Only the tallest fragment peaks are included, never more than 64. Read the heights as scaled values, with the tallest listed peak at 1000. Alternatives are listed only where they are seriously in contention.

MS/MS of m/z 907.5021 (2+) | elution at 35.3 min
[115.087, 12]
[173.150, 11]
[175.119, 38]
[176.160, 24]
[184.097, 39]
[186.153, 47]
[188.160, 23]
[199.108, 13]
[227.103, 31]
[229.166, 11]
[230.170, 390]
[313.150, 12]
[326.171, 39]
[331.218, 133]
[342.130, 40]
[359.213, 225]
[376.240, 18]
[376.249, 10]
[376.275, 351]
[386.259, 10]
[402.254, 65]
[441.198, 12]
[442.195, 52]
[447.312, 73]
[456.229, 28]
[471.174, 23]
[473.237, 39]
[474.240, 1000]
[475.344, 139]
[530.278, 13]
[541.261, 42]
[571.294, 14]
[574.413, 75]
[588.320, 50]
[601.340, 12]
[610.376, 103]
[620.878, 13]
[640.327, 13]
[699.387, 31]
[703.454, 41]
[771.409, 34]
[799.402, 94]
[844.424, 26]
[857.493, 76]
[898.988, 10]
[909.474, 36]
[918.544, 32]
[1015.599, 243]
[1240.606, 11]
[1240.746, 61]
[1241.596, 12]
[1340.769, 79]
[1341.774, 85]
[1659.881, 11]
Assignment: (+229.16)-EDPK(+100.02)PSQEVVK(+229.16), good, 90%
Elemental formula: C74[13C]8H134N16[15N]2O27 | Theoretical neutral mass: 1812.9875 Da | Mass error: +1.2 ppm | Species: Mus musculus | Residues whose order the peaks leave open: S6-Q7
Explained peaks: {"230.17": "intact tag", "313.15": "internal PSQ", "326.17": "internal PK(+100.02)", "331.22": "a1", "359.21": "b1", "376.28": "y1", "441.20": "internal DPK(+100.02)", "442.20": "internal PSQE", "456.23": "b2-H2O", "474.24": "b2", "475.34": "y2", "541.26": "internal K(+100.02)PSQ", "571.29": "b3", "574.41": "y3", "640.33": "internal PSQEVV", "703.45": "y4", "771.41": "a4", "799.40": "b4", "898.99": "precursor-NH3 2+", "918.54": "y6", "1015.60": "y7", "1340.77": "y9", "1341.77": "y9 13C"}

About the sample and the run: Origin (species): Mus musculus. Experimental condition: strain: C57BL/6 background; material: tibialis anterior muscle; health: mixed: healthy and Duchenne muscular dystrophy models; time: 16 weeks of age; multiplexed genotypes: wild type, mdx, mdx52 (3 mice each); fraction: IEF fraction 15. Protein cleavage by trypsin. The fragmentation method was HCD, and the measurements were made on Q Exactive.